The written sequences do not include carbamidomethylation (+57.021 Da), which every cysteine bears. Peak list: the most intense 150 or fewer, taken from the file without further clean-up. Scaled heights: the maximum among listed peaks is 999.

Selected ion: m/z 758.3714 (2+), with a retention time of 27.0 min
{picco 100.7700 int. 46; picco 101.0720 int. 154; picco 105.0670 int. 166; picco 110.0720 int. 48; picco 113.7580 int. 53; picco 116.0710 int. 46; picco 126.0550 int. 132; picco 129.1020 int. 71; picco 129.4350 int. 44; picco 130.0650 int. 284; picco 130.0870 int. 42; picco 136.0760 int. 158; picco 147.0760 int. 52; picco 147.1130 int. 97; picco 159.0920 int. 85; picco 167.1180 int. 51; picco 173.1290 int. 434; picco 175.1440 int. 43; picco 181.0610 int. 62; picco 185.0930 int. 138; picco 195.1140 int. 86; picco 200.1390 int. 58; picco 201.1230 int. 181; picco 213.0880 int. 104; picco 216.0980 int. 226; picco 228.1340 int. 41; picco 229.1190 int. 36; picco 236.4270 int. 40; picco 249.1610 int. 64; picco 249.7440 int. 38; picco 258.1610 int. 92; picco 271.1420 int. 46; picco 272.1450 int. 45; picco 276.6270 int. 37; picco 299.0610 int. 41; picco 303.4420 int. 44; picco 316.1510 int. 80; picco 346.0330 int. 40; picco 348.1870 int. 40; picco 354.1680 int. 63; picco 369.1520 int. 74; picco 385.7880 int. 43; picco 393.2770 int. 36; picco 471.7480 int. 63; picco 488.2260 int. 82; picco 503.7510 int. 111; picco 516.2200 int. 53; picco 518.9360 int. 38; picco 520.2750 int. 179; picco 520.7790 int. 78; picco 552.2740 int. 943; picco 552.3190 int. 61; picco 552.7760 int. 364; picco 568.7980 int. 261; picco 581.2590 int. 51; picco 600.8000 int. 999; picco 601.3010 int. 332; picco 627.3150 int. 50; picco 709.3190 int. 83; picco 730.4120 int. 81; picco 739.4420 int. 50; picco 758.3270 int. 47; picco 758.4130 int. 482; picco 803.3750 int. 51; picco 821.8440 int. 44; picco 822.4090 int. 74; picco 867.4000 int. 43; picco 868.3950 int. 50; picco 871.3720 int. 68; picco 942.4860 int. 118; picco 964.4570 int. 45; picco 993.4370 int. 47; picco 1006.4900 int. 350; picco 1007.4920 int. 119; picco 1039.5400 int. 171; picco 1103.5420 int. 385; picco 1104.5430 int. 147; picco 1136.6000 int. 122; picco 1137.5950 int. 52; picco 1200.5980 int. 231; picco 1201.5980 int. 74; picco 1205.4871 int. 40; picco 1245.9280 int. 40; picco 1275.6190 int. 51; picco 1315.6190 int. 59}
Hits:
  SIDPPPSIQASM[Oxidation]EK: 99%
PTMs: oxidation on M12
Molecular formula: C64H106N16O24S
Theoretical neutral mass: 1514.7287 Da
Error: -0.3 ppm
Backbone bonds with an ion: 8 of 13
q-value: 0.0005
Source protein: Uncharacterized protein Rv1488 (Rv1488, P9WPR9)
Location: 167-180
Taxon: Mycobacterium tuberculosis
Matched peaks: imm(Q) at 101.0720; y1-H2O at 129.1020; y1-NH3 at 130.0870; y1 at 147.1130; internal-PP-CO at 167.1180; a2 at 173.1290; internal-PS at 185.0930; internal-PP at 195.1140; b2 at 201.1230; internal-DP at 213.0880; internal-ID at 229.1190; b3 at 316.1510; y9-CH4SO²⁺ at 471.7480; y9²⁺ at 503.7510; y10-CH4SO²⁺ at 520.2750; y10-CH4SO²⁺ isotope at 520.7790; y10²⁺ at 552.2740; y10²⁺ isotope at 552.7760; y11-CH4SO²⁺ at 568.7980; y5 at 581.2590; y11²⁺ at 600.8000; y11²⁺ isotope at 601.3010; y6 at 709.3190; y7 at 822.4090; y9-CH4SO at 942.4860; y9 at 1006.4900; y9 isotope at 1007.4920; y10-CH4SO at 1039.5400; y10 at 1103.5420; y10 isotope at 1104.5430; y11-CH4SO at 1136.6000; y11-CH4SO isotope at 1137.5950; y11 at 1200.5980; y11 isotope at 1201.5980; y12 at 1315.6190

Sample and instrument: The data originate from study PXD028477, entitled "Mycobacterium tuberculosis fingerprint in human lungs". Species in the dataset: Homo sapiens and Mycobacterium tuberculosis H37Rv. Conditions of this sample: material: exhaled breath condensate; extract: total protein, trypsin digest. Digested with trypsin. Run on Q Exactive HF-X.